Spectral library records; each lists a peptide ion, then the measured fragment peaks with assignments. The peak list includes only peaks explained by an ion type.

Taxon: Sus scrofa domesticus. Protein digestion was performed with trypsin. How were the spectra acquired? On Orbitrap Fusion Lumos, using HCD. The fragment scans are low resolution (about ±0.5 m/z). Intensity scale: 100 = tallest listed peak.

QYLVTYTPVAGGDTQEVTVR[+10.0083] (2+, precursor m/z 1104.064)
385.3 | 21.0 y3
484.3 | 6.3 y4
487.1 | 39.7 b4-NH3
488.2 | 12.1 b4-NH3 isotope
588.2 | 34.6 b5-NH3
589.3 | 10.6 b5-NH3 isotope
670.0 | 33.6 y13++
720.8 | 12.9 y14++
751.4 | 8.0 b6-NH3
843.4 | 8.0 y16-H2O++
852.4 | 24.6 y16++ or b7-NH3
1014.5 | 12.3 y9
1071.4 | 41.7 y10
1072.3 | 26.3 y10 isotope
1142.4 | 24.3 y11
1143.3 | 17.4 y11 isotope
1338.5 | 96.2 y13
1339.5 | 100.0 y13 isotope
1439.5 | 51.1 y14
1440.6 | 50.5 y14 isotope
1602.6 | 10.3 y15
1703.5 | 9.5 y16
1704.6 | 6.3 y16 isotope
Estimated confidence: confident

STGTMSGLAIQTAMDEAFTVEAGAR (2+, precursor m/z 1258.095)
329.2 | 16.7 b4-H2O
374.2 | 13.9 y4
503.3 | 34.6 y5
602.4 | 19.4 y6
703.4 | 49.1 y7
704.6 | 15.5 y7 isotope
717.2 | 20.9 b8-H2O
735.3 | 21.9 b8
788.2 | 36.8 b9-H2O
806.4 | 20.3 b9
850.3 | 33.3 y8
901.2 | 16.1 b10-H2O
921.5 | 19.9 y9
1047.5 | 18.2 b11
1165.3 | 32.0 y11
1166.4 | 23.3 y11 isotope
1296.5 | 50.4 y12
1297.4 | 19.0 y12 isotope
1367.5 | 39.2 y13
1368.6 | 34.7 y13 isotope
1468.5 | 71.4 y14
1469.4 | 49.5 y14 isotope
1596.6 | 92.8 y15
1597.6 | 100.0 y15 isotope
1709.6 | 32.7 y16
1780.7 | 42.0 y17
1950.8 | 12.5 y19
Estimated confidence: confident

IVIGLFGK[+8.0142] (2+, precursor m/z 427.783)
120.0 | 9.8 immonium F
137.1 | 4.5 y1-H2O
155.1 | 11.0 y1
185.2 | 100.0 a2
212.3 | 16.8 y2
213.2 | 27.4 b2
341.2 | 5.1 y3-H2O
359.1 | 20.0 y3
383.3 | 5.1 b4
472.1 | 11.4 y4
529.3 | 30.9 y5
530.3 | 4.9 y5 isotope
642.3 | 88.1 y6
741.4 | 14.5 y7
Estimated confidence: confident

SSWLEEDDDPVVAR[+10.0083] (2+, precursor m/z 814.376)
159.1 | 79.4 immonium W
185.2 | 24.8 y1
256.1 | 35.4 y2
355.2 | 15.5 y3
361.1 | 47.4 b3
474.2 | 22.4 b4
551.3 | 46.4 y5
603.3 | 17.2 b5
666.2 | 15.7 y6
727.4 | 15.2 y12++
781.3 | 22.2 y7
896.3 | 42.2 y8
897.3 | 16.3 y8 isotope
1025.4 | 81.3 y9
1026.4 | 41.2 y9 isotope
1154.4 | 100.0 y10
1155.4 | 64.1 y10 isotope
1267.5 | 42.4 y11
1268.5 | 42.5 y11 isotope
Estimated confidence: confident

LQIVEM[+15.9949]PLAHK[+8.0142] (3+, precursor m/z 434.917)
214.1 | 38.9 a2
224.1 | 17.6 b2-H2O
225.1 | 31.6 b2-NH3
242.1 | 91.8 b2
292.2 | 25.2 y2
355.2 | 25.3 b3
363.2 | 28.2 y3
474.8 | 40.0 y8++
573.3 | 100.0 y5
574.3 | 26.9 y5 isotope
849.3 | 40.4 y7
850.3 | 24.5 y7 isotope
948.5 | 16.5 y8
Estimated confidence: confident